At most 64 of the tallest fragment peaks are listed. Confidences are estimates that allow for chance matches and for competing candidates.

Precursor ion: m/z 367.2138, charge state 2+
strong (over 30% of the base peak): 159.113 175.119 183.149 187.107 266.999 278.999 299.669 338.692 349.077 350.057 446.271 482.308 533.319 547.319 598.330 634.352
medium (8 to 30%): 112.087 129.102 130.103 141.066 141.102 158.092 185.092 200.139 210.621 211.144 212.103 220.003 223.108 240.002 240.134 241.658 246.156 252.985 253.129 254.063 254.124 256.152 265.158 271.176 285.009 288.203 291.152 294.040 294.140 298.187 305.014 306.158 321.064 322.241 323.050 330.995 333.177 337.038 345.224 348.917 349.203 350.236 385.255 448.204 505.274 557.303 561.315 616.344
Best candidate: VSTTVAR - 0.98
Modified residues: none | Formula: C30H56N10O11 | Monoisotopic mass: 732.4130 Da | Mass error: +0.1 ppm | Intensity explained: 31%
Ions assigned: {"175.119": "y(1)", "246.156": "y(2)", "345.224": "y(3)", "446.271": "y(4)", "547.319": "y(5)", "634.352": "y(6)", "187.107": "b(2)", "158.092": "y(1)-NH3", "265.158": "y(5)-H2O(2+)", "616.344": "y(6)-H2O", "159.113": "a(2)", "112.087": "Imm-R-NH3"}

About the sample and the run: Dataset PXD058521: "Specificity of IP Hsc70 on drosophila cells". The material is from Drosophila melanogaster. Sample details: material: cells. enzyme=trypsin. The fragmentation method was HCD, and the measurements were made on Q Exactive HF.